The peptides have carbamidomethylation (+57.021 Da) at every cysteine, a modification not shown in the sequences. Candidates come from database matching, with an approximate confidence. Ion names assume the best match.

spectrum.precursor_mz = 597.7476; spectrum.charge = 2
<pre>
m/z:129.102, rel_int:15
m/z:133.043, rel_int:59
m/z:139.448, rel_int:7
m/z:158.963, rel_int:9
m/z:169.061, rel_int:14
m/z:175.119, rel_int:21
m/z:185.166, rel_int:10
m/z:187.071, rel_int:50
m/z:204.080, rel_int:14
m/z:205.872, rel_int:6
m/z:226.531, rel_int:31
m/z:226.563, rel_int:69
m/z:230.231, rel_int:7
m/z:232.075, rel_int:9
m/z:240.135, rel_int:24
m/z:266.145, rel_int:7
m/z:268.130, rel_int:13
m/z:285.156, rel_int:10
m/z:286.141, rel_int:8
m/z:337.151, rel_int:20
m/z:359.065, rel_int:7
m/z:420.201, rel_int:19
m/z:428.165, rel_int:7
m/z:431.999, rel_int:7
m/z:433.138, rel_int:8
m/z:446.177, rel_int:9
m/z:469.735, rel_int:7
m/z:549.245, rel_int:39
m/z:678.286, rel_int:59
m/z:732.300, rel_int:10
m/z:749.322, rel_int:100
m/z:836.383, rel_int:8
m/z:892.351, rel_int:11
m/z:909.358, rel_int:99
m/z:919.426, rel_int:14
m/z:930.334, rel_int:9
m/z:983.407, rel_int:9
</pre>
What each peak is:
175.119: y1 +R
420.201: y3 +NM
549.245: y4 +E
678.286: y5 +E
749.322: y6 +A
909.358: y7 +C
187.071: b2 +EG
286.141: b3 +V
446.177: b4 +C
732.300: y6-17
169.061: b2-18
268.130: b3-18
428.165: b4-18
204.080: int. CA-28
232.075: int. CA
133.043: C(cam) immonium
Possible sequences: {"EGVCAEENMR": "99%"}
PTMs: only the fixed ones
Mass error: +0.1 ppm
Observed mass: 1193.481 Da
Order taken from the database: E1-G2, N8-M9

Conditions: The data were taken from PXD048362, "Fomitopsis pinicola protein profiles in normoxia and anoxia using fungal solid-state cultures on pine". Sample: Fomitopsis pinicola. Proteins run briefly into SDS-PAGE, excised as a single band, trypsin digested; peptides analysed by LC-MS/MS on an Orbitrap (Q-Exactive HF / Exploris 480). The proteins had been digested by trypsin. MS used: Orbitrap Exploris 480.